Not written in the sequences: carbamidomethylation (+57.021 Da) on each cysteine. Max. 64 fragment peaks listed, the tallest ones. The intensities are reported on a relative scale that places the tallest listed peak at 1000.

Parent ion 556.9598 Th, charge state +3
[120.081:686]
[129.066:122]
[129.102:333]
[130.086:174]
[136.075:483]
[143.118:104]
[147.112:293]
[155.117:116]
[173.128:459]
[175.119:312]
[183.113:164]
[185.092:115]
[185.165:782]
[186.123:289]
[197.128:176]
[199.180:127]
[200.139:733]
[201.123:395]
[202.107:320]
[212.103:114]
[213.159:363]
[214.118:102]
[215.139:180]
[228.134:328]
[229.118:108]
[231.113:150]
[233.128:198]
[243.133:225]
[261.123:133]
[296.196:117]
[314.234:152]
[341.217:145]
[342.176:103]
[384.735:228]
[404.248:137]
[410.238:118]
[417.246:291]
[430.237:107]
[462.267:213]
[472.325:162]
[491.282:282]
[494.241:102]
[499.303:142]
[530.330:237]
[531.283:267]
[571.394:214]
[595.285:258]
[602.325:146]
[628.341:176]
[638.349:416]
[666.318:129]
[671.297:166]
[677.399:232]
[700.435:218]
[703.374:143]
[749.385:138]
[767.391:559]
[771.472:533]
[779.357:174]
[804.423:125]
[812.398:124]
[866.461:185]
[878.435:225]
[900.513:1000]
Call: NLISLPYTTATATM[Oxidation]R - 99%
Modifications: oxidation on M14; Matched intensity: 22%; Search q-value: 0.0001; Source protein: Retinoid isomerohydrolase (rpe65a, Q6PBW5); Organism: Danio rerio; Neutral mass: 1667.858 Da; Order not fixed by the main ion series: N1-L2, S4-T9, T13-M14
Annotation: y1 +R = 175.119; y3^2+ +TM[Oxidation] = 212.103; y4 +A = 494.241; y5 +T = 595.285; y6 +A = 666.318; b2 +NL = 228.134; b3 +I = 341.217; y4-CH4SO = 430.237; y5-CH4SO = 531.283; y6-CH4SO = 602.325; y7-CH4SO = 703.374; y8-CH4SO = 804.423; b4-H2O = 410.238; a2 = 200.139; imm Y = 136.075
Further peaks fit a co-eluting peptide: NVQAEEMVEFSSGLK, 3+, precursor 556.60. Ions: y1 = 147.112; b2 = 214.118; b3 = 342.176; y4 = 404.248; y5 = 491.282; y6 = 638.349; b6 = 671.297; y7 = 767.391; y8 = 866.461

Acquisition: Material from Danio rerio was analysed. Sample conditions: material: whole brain homogenate. Proteins were digested with trypsin. Instrument = Q Exactive.